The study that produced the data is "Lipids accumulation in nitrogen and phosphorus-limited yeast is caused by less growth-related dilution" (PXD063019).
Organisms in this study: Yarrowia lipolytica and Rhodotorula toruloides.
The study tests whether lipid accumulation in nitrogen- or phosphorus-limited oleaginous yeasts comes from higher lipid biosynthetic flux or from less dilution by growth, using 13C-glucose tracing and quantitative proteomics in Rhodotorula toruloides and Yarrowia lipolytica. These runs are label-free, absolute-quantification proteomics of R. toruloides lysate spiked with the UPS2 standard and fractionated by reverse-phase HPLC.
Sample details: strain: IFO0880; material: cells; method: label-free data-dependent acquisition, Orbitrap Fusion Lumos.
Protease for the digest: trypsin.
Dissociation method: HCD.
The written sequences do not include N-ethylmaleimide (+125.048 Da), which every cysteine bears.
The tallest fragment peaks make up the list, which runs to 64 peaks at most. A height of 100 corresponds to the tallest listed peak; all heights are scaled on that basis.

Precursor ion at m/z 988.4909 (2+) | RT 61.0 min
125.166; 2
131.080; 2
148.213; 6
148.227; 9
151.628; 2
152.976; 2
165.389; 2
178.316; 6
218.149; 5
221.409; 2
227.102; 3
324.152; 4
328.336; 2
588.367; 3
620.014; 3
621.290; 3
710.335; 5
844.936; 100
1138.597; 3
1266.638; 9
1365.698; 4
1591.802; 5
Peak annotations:
* 131.080 = a2
* 218.149 = y2
* 227.102 = internal EP
* 324.152 = internal EPP
* 588.367 = y6
* 710.335 = b7
* 844.936 = y15²⁺
* 1138.597 = y10
* 1266.638 = y11
* 1365.698 = y12
* 1591.802 = y14
Proposed peptide: SAEPPEVQQYQMSALVAK (confidence 90%)
Theoretical neutral mass: 1974.9721 Da
Precursor error: -2.4 ppm
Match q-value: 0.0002
Protein match: Uncharacterized protein (AAT19DRAFT_12719, A0A2S9ZVH0)
Location: 100-117
Organism: Rhodotorula toruloides
Specificity: one end was not made by the enzyme
Order not shown by the fragments: S1-E3, P5-E6, Q9-M12, S13-V16, A17-K18